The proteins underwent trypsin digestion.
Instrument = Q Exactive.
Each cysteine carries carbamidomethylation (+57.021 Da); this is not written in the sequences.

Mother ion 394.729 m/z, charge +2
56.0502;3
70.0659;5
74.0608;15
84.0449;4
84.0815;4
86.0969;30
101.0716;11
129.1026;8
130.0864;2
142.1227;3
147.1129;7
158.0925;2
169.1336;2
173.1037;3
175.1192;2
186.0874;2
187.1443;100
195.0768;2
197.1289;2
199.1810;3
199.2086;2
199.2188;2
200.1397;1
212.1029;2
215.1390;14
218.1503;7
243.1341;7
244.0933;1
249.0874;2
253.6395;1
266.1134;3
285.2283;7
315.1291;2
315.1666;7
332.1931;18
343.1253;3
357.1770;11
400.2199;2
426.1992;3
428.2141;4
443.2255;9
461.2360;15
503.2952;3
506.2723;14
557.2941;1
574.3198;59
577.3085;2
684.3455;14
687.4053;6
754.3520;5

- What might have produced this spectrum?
  TLLENAK
Certainty: firm
Alternatives: -

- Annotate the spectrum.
  a1 = 74.0608, imm E-H2O = 84.0449, imm K-NH3 = 84.0815, imm L/I = 86.0969, y1-H2O = 129.1026, y1-NH3 = 130.0864, y1 = 147.1129, int(NA-CO) = 158.0925, int(NA) = 186.0874, a2 = 187.1443, b2-H2O = 197.1289, y2-H2O = 200.1397, b2 = 215.1390, y2 = 218.1503, int(LE) = 243.1341, int(EN) = 244.0933, int(ENA) = 315.1291, y3-NH3 = 315.1666, y3 = 332.1931, int(LEN) = 357.1770, int(LENA) = 428.2141, y4-H2O = 443.2255, y4 = 461.2360, y5-NH3 = 557.2941, y5 = 574.3198, y6 = 687.4053

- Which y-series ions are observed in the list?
  y1, y2, y3, y4, y5 and y6.